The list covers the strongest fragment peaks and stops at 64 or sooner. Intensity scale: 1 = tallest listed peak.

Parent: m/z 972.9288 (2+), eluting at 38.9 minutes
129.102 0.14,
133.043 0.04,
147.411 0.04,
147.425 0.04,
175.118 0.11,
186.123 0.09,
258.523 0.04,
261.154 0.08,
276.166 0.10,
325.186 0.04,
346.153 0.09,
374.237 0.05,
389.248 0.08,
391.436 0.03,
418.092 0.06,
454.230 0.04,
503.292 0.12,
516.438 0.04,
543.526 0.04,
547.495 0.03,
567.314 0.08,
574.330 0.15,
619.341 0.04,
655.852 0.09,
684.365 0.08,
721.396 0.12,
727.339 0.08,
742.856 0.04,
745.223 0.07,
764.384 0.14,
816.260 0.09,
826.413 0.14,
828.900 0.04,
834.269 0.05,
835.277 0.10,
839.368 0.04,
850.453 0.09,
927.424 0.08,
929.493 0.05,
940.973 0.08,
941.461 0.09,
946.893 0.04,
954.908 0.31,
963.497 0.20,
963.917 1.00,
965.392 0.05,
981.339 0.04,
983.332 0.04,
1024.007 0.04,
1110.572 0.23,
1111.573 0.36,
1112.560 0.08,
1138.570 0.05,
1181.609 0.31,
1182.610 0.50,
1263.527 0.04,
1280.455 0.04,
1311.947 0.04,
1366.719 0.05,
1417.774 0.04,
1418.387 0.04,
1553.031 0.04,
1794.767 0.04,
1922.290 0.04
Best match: C(cam)EEC(cam)GKAFNQFANLTR
Confidence: probable
Mods: carbamidomethylation on C1 and carbamidomethylation on C4
Calculated mass: 1943.8618 Da
Precursor mass error: -9.6 ppm
Bonds covered: 10 of 15
Neutral mass: 1943.843 Da
Residues whose order the peaks leave open: C1-C4, G5-K6, N9-Q10
What each peak is: 175.118: y1, 276.166: y2, 389.248: y3, 503.292: y4, 574.330: y5, 721.396: y6, 963.497: y8, 1110.572: y9, 1181.609: y10, 1366.719: y12, 133.043: a1, 346.153: int C(cam)GK

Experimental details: Sample conditions: run type: standard. Frag. method: HCD. Origin: chemical peptide synthesis.